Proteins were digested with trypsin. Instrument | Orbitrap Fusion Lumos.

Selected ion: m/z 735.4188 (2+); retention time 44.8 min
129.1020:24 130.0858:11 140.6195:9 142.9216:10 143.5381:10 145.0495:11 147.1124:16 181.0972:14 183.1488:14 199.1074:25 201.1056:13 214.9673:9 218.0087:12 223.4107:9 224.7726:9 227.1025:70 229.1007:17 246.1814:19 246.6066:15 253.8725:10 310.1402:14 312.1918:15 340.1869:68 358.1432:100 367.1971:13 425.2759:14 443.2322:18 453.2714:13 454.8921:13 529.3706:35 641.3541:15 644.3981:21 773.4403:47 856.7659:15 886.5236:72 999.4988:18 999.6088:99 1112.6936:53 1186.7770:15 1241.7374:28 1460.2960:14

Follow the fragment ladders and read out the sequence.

The 2+ precursor ion, m/z 735.4188, has neutral mass 1468.823 Da.

y ions, from the C-terminus, starting at water plus a proton (19.018):
y1 147.1124: +128.0946 = K
y2 246.1814: +99.0690 = V
y? 529.3706: +283.1892 = a stretch that the mass alone does not identify
y? 644.3981: +115.0275 = D
y? 773.4403: +129.0422 = E
y? 886.5236: +113.0833 = L/I
y? 999.6088: +113.0852 = L/I
y? 1112.6936: +113.0848 = L/I
y? 1241.7374: +129.0438 = E
Taking the last y ion from MH+ leaves 228.09 = possibly D + L/I, or E + V, or M + P, or N + N (order not shown)

The b ions, taken from the N-terminus, build up from a proton (1.007):
b2 229.1007: +228.0934 = possibly D + L/I, or E + V, or M + P, or N + N (order not shown)
b3 358.1432: +129.0425 = E

Reading, N- to C-terminus: [gap 228.0934]ELLLED[gap 283.1892]VK (unresolved stretches are given as masses). L = Leu or Ile.

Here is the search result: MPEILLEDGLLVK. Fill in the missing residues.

- MP: calculated 228.093, observed 228.0934
- GLL: calculated 283.190, observed 283.1892
Its calculated mass is 1468.821 Da, and the precursor gives 1468.823.

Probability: 0.99
Annotated peaks:
358.14: b3
999.61: y9
886.52: y8
227.10: internal PE
340.19: internal PEI
1112.69: y10
773.44: y7
529.37: y5
1241.74: y11
199.11: internal PE-CO
129.10: y1-H2O
644.40: y6
246.18: y2
229.10: b2
147.11: y1
201.11: a2
453.27: internal PEIL
130.09: y1-NH3